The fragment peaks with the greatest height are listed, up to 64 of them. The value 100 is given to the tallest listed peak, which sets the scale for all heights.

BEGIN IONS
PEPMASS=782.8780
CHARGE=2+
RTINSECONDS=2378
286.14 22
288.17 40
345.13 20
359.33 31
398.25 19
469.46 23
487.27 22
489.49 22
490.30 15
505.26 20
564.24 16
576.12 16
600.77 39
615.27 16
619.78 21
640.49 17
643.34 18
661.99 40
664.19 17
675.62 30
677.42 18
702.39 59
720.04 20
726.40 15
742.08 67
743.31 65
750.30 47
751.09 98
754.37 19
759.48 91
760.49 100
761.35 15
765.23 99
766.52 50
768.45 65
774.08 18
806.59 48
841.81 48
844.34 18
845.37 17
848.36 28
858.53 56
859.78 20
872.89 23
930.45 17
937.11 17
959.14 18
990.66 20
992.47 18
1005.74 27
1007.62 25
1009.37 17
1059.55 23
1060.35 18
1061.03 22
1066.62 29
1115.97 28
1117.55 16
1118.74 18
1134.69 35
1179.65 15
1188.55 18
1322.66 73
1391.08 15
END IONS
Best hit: IEGMEM[Oxidation]VGNTQAIR
Est. probability: 0.90
Other contenders: IEGM[Oxidation]EMVGNTQAIR - 0.05
Positional isomers that this scan does not fully resolve.
Mods: oxidation on M6
Formula: C63H109N19O23S2
Share of listed intensity explained: 30%
Neutral mass: 1563.741 Da
What each peak is for the first candidate: 288.17 is y2, 359.33 is y3, 469.46 is y4-18, 487.27 is y4, 661.99 is y12^2+, 702.39 is y6, 726.40 is y13^2+, 759.48 is y7, 774.08 is precursor-18^2+, 806.59 is b7, 858.53 is y8, 1005.74 is y9, 1117.55 is y10-17, 1134.69 is y10, 1188.55 is b11-18, 1322.66 is y12

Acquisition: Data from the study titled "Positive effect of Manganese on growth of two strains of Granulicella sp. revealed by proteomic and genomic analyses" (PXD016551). The biological source of the sample is Granulicella sp. Recorded for this sample: strain: WH15; genome: CP042596; material: cells (cytosolic protein extract); time: day 4 of growth; medium: PSYL5 medium. Protein cleavage by trypsin. Run on LTQ Orbitrap Velos, fragmented with CID. Low-resolution MS/MS; allow 0.5 m/z on fragment masses.